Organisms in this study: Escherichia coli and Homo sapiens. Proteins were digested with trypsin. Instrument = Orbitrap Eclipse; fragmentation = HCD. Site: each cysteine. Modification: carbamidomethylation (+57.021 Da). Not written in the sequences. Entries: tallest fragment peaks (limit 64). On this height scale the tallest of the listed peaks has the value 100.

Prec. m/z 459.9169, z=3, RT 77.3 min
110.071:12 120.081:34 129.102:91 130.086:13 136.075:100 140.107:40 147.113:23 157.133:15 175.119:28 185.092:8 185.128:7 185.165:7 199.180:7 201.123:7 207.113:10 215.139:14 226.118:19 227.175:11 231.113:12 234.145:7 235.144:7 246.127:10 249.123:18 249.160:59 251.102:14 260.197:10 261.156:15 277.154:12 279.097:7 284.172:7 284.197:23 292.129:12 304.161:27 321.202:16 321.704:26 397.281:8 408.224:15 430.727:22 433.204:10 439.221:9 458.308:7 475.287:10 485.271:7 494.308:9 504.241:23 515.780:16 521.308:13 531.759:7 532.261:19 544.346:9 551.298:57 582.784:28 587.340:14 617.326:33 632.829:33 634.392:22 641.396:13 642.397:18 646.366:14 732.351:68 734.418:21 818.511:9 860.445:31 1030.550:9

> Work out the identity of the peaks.
imm. Y at 136.075, y6 at 732.351, a2 at 249.160, y10++ at 551.298, y11++ at 632.829, y5 at 617.326, y7 at 860.445, y1 at 175.119, y2 at 304.161, y4 at 504.241, y7++ at 430.727, y9++ at 515.780, int(LA-CO) at 157.133, int(YAG) at 292.129, b2 at 277.154, y3 at 433.204, y9 at 1030.550, int(LA) at 185.128

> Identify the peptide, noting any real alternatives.
1. LYAGLKDLAEER | very strong

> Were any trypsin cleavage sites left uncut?
Number missed: 1, directly after K6.

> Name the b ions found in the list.
b2.

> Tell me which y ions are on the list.
y1, y2, y3, y4, y5, y6, y7, y9, y10 and y11.